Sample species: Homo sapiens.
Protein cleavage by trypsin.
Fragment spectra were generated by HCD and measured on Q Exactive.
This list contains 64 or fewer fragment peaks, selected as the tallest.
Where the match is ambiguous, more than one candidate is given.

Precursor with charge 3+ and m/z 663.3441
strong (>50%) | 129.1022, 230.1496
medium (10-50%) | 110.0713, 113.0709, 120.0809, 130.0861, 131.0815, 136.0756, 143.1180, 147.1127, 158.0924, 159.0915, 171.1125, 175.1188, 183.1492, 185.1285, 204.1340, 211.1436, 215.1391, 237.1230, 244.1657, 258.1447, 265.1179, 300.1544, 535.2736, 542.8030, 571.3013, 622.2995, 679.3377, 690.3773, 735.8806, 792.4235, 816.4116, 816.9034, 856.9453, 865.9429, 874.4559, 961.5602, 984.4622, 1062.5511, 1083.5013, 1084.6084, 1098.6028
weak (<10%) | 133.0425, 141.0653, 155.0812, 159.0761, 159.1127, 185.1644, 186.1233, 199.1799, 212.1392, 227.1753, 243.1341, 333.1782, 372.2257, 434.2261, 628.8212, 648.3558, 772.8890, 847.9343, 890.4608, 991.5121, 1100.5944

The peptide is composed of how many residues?
Residues: 19.

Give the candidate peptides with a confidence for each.
[+57.0215]-TVVSGSC[+57.0215]AAHSLLITTEGK 0.85; else something unlisted 0.15

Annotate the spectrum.
immonium H 110.0713 | y1-H2O 129.1022 | y1-NH3 130.0861 | a1 131.0815 | immonium C(cam) 133.0425 | y1 147.1127 | b1 159.0761 | y2-H2O 186.1233 | y2 204.1340 | a2 230.1496 | b2 258.1447 | y3 333.1782 | y7-H2O^2 372.2257 | y4 434.2261 | y5 535.2736 | y6 648.3558 | y14-NH3^2 735.8806 | y15^2 772.8890 | y16^2 816.4116 | y17-H2O^2 856.9453 | y17^2 865.9429 | y9 961.5602 | y10 1098.6028

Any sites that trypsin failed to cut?
Zero.

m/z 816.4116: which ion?
What appears at m/z 816.4116 is y16^2, namely the last 16 residues (SGSCAAHSLLITTEGK), charge 2+.

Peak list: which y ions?
y1, y2, y3, y4, y5, y6, y9, y10, y15, y16 and y17.

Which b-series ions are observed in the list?
b1 and b2.